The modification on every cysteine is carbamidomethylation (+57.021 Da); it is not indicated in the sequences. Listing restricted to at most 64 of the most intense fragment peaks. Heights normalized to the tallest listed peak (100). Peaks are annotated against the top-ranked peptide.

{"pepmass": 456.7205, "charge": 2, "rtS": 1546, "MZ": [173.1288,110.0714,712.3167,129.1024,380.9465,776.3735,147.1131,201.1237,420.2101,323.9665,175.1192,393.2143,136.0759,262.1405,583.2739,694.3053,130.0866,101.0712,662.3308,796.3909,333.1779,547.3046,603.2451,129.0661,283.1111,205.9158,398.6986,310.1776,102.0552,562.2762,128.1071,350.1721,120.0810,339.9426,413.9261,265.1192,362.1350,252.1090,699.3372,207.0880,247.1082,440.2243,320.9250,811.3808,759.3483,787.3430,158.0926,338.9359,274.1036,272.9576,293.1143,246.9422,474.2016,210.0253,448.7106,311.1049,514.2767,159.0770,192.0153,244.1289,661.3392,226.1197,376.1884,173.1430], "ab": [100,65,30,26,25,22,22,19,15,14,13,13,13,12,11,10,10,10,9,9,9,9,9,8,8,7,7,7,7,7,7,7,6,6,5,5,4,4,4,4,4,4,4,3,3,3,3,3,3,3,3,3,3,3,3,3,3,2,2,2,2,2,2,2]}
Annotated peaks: E immonium 102.0552 | y1-H2O 129.1024 | y1-NH3 130.0866 | Y immonium 136.0759 | y1 147.1131 | a2 173.1288 | b2 201.1237 | y2-H2O 244.1289 | y2 262.1405 | internal-SAD 274.1036 | y3 333.1779 | y4 420.2101 | y5 583.2739 | y6-H2O 694.3053 | y6 712.3167 | y7 811.3808
First choice: TVEYSADK
Estimated confidence: firm
Chemical formula: C39H61N9O16 | Calculated mass: 911.4236 Da | Explained intensity: 45% | Measured neutral mass: 911.426 Da

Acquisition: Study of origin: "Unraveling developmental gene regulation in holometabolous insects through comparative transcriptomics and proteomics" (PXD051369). The sample originates from Bombyx mori. Sample conditions: material: whole animal; time: pupa, day 3 post-pupation; stage: pupa. enzyme=trypsin. MS instrument: Orbitrap Exploris 480 | fragmentation: HCD.